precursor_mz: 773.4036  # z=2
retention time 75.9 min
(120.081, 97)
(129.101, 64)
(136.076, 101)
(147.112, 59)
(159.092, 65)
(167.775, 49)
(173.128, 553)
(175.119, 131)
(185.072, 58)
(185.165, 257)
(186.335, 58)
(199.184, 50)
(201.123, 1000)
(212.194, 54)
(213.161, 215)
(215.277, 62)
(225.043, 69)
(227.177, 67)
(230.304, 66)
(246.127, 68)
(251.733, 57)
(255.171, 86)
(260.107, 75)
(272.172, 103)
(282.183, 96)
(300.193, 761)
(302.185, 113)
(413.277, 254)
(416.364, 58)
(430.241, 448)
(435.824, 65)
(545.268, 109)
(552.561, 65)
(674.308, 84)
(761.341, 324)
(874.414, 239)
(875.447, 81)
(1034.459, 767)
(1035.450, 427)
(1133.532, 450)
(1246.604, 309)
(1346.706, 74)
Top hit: SLVLVC[Carbamidomethyl]LSEDASPR
Match confidence: firm
PTMs: carbamidomethylation on C6
Molecular formula: C65H112N18O23S
Monoisotopic mass: 1544.7868 Da
Intensity explained: 72%
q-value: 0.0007
Species: Phaeodactylum tricornutum
Observed mass: 1544.793 Da
Residues the ladder does not order: S1-L2, C6-L7, A11-S12
Peak labels:
(120.081, 97) ?
(129.101, 64) ?
(136.076, 101) ?
(147.112, 59) ?
(159.092, 65) ?
(167.775, 49) ?
(173.128, 553) a2
(175.119, 131) y1
(185.072, 58) ?
(185.165, 257) internal LV-CO
(186.335, 58) ?
(199.184, 50) ?
(201.123, 1000) b2
(212.194, 54) ?
(213.161, 215) internal LV
(215.277, 62) ?
(225.043, 69) ?
(227.177, 67) ?
(230.304, 66) ?
(246.127, 68) ?
(251.733, 57) ?
(255.171, 86) ?
(260.107, 75) internal VC[Carbamidomethyl]
(272.172, 103) y2
(282.183, 96) b3-H2O
(300.193, 761) b3
(302.185, 113) ?
(413.277, 254) b4
(416.364, 58) ?
(430.241, 448) y4
(435.824, 65) ?
(545.268, 109) y5
(552.561, 65) ?
(674.308, 84) y6
(761.341, 324) y7
(874.414, 239) ?
(875.447, 81) ?
(1034.459, 767) y9
(1035.450, 427) ?
(1133.532, 450) y10
(1246.604, 309) y11
(1346.706, 74) ?

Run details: Sample organism: Phaeodactylum tricornutum. 20 µg protein stacked in NuPAGE gel, in-gel trypsin digestion, tip-based strong cation exchange into 4 fractions, C18 desalting; nanoLC (Reprosil C18, 140 min gradient) on Q Exactive HF, data-dependent MS/MS. The sample: strain: Pt1 CCMP2561; material: cells; time: 7 days. Protease for the digest: trypsin. Tandem mass spectra were obtained on Q Exactive HF by means of HCD fragmentation.